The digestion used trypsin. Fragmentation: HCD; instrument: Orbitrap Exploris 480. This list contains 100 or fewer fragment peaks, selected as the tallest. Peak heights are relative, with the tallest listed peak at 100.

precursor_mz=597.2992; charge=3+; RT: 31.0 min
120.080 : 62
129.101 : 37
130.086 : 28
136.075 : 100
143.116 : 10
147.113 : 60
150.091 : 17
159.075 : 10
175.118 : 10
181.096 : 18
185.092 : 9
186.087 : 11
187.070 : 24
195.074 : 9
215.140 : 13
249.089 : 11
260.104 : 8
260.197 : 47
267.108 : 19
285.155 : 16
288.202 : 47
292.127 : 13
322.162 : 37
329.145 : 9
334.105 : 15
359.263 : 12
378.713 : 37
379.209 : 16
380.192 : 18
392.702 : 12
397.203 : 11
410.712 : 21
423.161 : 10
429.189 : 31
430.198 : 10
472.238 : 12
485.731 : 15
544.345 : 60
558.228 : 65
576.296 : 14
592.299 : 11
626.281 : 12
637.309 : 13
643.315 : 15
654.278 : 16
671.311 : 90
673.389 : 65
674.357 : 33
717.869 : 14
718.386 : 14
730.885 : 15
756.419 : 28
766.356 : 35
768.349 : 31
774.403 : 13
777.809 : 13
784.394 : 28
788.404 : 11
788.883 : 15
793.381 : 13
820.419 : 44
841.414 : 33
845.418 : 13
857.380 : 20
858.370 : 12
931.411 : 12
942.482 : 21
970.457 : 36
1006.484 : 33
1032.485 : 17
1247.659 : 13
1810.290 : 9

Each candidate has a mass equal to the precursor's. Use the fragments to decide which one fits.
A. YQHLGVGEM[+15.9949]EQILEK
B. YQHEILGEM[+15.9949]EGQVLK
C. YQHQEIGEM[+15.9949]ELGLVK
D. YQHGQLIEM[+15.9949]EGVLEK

B, peptide YQHEILGEM[+15.9949]EGQVLK. Matched b and y ions stand at 3 for A, 17 for B, 4 for C and 3 for D.

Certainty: 99%
Annotated peaks: 129.101 = y1-H2O, 130.086 = y1-NH3, 136.075 = imm(Y), 147.113 = y1, 159.075 = internal GE-CO, 186.087 = internal GQ, 187.070 = internal GE, 260.197 = y2, 267.108 = internal HE, 285.155 = internal GQV, 292.127 = b2, 334.105 = internal GEM[+15.9949], 359.263 = y3, 378.713 = y7-CH4SO++, 380.192 = internal HEI, 392.702 = b6++, 410.712 = y7++, 429.189 = b3, 485.731 = b8++, 544.345 = y5, 558.228 = b4, 643.315 = a5, 654.278 = b5-NH3, 671.311 = b5, 673.389 = y6, 756.419 = y7-CH4SO, 784.394 = b6, 820.419 = y7, 841.414 = b7, 942.482 = y9-CH4SO, 970.457 = b8, 1006.484 = y9